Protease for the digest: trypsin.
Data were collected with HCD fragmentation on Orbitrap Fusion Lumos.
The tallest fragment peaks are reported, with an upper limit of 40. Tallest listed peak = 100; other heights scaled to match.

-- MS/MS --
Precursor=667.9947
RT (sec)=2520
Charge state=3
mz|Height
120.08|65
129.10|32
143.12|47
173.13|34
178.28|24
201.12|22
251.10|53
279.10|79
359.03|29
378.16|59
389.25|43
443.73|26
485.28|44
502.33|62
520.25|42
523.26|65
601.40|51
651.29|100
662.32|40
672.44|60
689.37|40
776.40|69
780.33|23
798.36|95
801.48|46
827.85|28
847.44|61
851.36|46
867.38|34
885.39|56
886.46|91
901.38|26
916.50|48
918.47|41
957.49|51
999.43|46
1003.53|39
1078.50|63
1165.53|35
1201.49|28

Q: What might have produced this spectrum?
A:
- SRFEMFSNSDEAVINKK - 99%

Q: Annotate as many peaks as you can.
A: imm. F at 120.08; y1-18 at 129.10; y3 at 389.25; y4 at 502.33; b4 at 520.25; y5 at 601.40; b5 at 651.29; precursor-17^3 at 662.32; y6 at 672.44; b6 at 798.36; y7 at 801.48; b7-18 at 867.38; b7 at 885.39; y8 at 916.50; b8 at 999.43; y9 at 1003.53; b10 at 1201.49